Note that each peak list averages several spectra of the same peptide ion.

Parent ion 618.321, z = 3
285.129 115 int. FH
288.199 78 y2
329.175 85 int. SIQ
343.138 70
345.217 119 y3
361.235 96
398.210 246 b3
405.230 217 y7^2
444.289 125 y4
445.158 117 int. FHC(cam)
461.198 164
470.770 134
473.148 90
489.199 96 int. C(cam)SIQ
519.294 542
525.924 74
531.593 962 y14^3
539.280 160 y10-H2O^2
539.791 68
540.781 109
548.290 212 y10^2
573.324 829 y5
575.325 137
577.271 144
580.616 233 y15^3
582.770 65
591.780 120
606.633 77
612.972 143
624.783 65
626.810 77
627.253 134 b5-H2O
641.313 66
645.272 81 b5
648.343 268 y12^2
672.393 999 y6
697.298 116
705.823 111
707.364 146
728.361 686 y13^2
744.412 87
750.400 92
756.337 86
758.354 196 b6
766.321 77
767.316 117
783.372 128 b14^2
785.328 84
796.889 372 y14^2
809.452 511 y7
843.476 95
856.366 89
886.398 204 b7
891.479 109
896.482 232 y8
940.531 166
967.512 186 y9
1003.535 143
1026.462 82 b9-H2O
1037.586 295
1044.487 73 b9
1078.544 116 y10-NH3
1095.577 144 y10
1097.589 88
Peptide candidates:
  LFHC(cam)SIQASHVEVGIR, 99%
Modified residues: carbamidomethylation on C4
Calculated mass: 1851.9414 Da
Explained intensity: 66%
Bond coverage: 14 of 15
Stretches of unproven order: I15-R16

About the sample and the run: The origin of the sample is Zea mays. The fragmentation method was CID.